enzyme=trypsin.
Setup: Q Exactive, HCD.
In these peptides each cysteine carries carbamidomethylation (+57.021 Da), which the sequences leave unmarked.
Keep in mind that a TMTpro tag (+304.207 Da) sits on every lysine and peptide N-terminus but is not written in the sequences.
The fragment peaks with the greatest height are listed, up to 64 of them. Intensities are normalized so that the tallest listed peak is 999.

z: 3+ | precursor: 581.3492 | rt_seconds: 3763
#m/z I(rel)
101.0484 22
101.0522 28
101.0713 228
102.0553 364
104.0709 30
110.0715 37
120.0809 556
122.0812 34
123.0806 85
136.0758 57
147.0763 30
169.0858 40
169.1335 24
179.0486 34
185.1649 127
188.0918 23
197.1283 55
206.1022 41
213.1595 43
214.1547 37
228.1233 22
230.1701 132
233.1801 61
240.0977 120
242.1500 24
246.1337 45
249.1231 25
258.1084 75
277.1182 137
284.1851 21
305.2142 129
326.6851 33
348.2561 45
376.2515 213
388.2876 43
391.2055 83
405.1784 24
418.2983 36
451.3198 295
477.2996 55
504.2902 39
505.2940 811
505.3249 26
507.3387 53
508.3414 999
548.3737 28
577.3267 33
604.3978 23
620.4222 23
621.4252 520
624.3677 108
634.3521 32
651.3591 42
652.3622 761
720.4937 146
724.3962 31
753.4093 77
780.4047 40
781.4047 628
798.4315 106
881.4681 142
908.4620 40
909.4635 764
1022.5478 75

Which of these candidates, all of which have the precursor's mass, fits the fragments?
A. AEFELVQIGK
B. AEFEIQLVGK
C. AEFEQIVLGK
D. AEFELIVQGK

C
A count of matched b and y ions gives 7 for A, 8 for B, 10 for C and 6 for D.

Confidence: secure
Fragment assignments:
101.07 → immonium Q
102.06 → immonium E
120.08 → immonium F
185.16 → internal IV-CO
213.16 → internal IV
214.15 → internal QI-CO
240.10 → internal EQ-H2O
242.15 → internal QI
249.12 → internal EF-CO
258.11 → internal EQ
277.12 → internal EF
305.21 → intact tag
348.26 → a1
376.25 → b1
405.18 → internal FEQ
451.32 → y1
477.30 → a2
505.29 → b2
508.34 → y2
604.40 → y3-NH3
621.43 → y3
624.37 → a3
634.35 → b3-H2O
652.36 → b3
720.49 → y4
753.41 → a4
781.40 → b4
881.47 → a5
909.46 → b5
1022.55 → b6